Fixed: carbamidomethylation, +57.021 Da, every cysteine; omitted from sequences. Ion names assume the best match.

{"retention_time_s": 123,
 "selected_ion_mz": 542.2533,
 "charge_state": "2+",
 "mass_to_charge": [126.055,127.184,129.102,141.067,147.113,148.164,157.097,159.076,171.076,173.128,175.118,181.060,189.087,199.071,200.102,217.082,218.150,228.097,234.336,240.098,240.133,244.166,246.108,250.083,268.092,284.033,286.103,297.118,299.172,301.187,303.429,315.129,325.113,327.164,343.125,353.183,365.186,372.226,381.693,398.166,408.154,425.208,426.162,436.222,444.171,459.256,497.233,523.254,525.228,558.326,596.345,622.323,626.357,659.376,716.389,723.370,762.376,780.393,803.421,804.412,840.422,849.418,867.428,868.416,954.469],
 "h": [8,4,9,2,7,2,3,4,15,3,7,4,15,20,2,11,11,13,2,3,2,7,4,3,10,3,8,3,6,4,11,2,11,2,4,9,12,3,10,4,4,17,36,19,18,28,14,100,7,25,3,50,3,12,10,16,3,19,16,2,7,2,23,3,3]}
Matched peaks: y1 +K at 147.113, y2 +A at 218.150, y3 +M(ox) at 365.186, y4 +A at 436.222, y5 +S at 523.254, y6 +V at 622.323, y7 +T at 723.370, y8 +G at 780.393, y9 +S at 867.428, b2 +ES at 217.082, y1-H2O at 129.102, y3-CH4SO at 301.187, y4-CH4SO at 372.226, y5-CH4SO at 459.256, y6-CH4SO at 558.326, y7-CH4SO at 659.376, y7-H2O 2+ at 353.183, y8-CH4SO at 716.389, y8-H2O at 762.376, y8-H2O 2+ at 381.693, y9-CH4SO at 803.421, y9-H2O at 849.418, y9-H2O 2+ at 425.208, b2-H2O at 199.071, b3-H2O at 286.103, b4-H2O at 343.125, b5-H2O at 444.171, a2 at 189.087, GT-H2O internal at 141.067, GT internal at 159.076, SGT-H2O internal at 228.097, SGT internal at 246.108
Shortlist:
1. ESSGTVSAM(ox)AK | 99%
Monoisotopic mass: 1082.4914 Da
Explained intensity: 72%
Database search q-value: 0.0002
Precursor neutral mass: 1082.492 Da

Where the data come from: Biological source: Stylophora pistillata. The study asks how two pocilloporid corals, Stylophora pistillata and Pocillopora damicornis, adjust their proteomes to ocean acidification. Colonies were kept for about two months in seawater at control (~480 ppm), moderate (~940 ppm) or high (~2800 ppm) pCO2, and whole-body tissue was analysed by label-free quantitative proteomics with three or more replicates per species and treatment. The sample: material: whole body tissue; treatment: seawater pCO2 ~480 ppm (control); time: 62 days; medium: seawater at 28 C; method: Q Exactive HF, label-free. Cleaved with trypsin. Fragmentation method: HCD.